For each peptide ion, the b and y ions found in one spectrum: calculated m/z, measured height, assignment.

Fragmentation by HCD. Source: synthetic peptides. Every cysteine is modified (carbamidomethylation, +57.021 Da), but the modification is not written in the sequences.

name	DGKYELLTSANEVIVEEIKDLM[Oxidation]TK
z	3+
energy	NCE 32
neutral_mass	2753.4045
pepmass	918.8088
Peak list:
1676.878|12 = y14
1562.835|9 = y13
1533.780|11 = b14
1433.792|21 = y12
1420.695|28 = b13
1334.724|80 = y11
1321.627|35 = b12
1227.638|27 = y21++
1221.640|100 = y10
1192.584|13 = b11
1146.106|29 = y20++
1124.073|4 = b20++
1122.571|90 = y9
1081.585|34 = y19++
1078.542|11 = b10
1025.043|55 = y18++
1007.504|13 = b9
993.529|62 = y8
968.501|74 = y17++
920.472|33 = b8
917.977|41 = y16++
881.449|5 = b16++
874.461|27 = y15++
864.486|38 = y7
838.942|18 = y14++
819.425|81 = b7
816.928|4 = b15++
781.921|5 = y13++
767.393|9 = b14++
751.402|65 = y6
717.400|15 = y12++
710.851|22 = b13++
706.341|85 = b6
667.865|22 = y11++
661.317|72 = b12++
623.307|53 = y5
611.323|31 = y10++
596.796|13 = b11++
593.257|78 = b5
561.789|16 = y9++
508.280|53 = y4
497.268|5 = y8++
464.214|81 = b4
432.747|4 = y7++
395.196|21 = y3
301.151|50 = b3
248.160|36 = y2
147.113|15 = y1
END

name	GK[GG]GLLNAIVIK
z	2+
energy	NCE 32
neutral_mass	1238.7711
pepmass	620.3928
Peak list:
1093.673|2 = b10
980.589|8 = b9
940.619|100 = y9
883.598|13 = y8
881.520|8 = b8
770.513|32 = y7
768.436|7 = b7
697.399|2 = b6
657.429|18 = y6
591.882|14 = y10++
583.356|8 = b5
543.386|7 = y5
472.349|8 = y4
470.272|9 = b4
384.722|2 = b7++
359.265|22 = y3
357.188|6 = b3
300.167|28 = b2
260.197|21 = y2
147.113|17 = y1
END

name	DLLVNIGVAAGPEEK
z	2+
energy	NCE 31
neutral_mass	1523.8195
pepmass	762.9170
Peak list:
1296.716|5 = y13
1183.632|24 = y12
1084.563|63 = y11
970.520|23 = y10
857.436|100 = y9
800.415|13 = y8
725.419|2 = b7
701.346|39 = y7
668.398|11 = b6
630.309|25 = y6
559.272|34 = y5
555.314|10 = b5
502.251|16 = y4
441.271|14 = b4
342.202|66 = b3
276.155|4 = y2
229.118|59 = b2
147.113|4 = y1
END